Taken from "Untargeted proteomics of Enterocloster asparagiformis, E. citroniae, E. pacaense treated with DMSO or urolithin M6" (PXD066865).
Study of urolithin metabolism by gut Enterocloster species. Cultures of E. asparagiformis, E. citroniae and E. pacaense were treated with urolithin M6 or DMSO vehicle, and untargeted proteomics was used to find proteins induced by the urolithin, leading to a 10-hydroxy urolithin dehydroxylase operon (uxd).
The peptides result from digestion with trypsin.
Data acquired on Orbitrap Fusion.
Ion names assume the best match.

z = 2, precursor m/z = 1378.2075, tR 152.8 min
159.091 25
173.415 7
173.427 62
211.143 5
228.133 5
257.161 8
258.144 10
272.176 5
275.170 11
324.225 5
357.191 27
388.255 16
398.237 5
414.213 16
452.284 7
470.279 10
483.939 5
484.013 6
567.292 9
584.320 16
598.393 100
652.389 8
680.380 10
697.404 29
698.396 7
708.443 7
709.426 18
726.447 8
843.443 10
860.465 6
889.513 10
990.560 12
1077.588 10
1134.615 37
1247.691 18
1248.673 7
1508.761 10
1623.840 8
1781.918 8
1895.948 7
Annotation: y2 = 275.170, y3 = 388.255, y5 = 598.393, y6 = 726.447, y7 = 889.513, y8 = 990.560, y9 = 1077.588, y10 = 1134.615, y11 = 1247.691, y14 = 1623.840, y16 = 1781.918, y17 = 1895.948, b3 = 357.191, b4 = 470.279, b5 = 584.320, b6 = 697.404, b7 = 860.465, y2-H2O = 257.161, y2-NH3 = 258.144, y6-NH3 = 709.426, b5-NH3 = 567.292, b6-NH3 = 680.380, b7-NH3 = 843.443, int PL = 211.143, int LN = 228.133, int PLL = 324.225, int WLN = 414.213, int QPLL = 452.284, Imm-W = 159.091
Leading candidate: AVWLNIYNSADNFLGSTYQPLLQK
Estimated confidence: 99%
Modified residues: none
Formula: C128H191N31O37
Theoretical neutral mass: 2754.4017 Da
Error: -0.5 ppm
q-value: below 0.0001
Stretches of unproven order: A1-W3, S9-A10, D11-F13, P20-L21, Q23-K24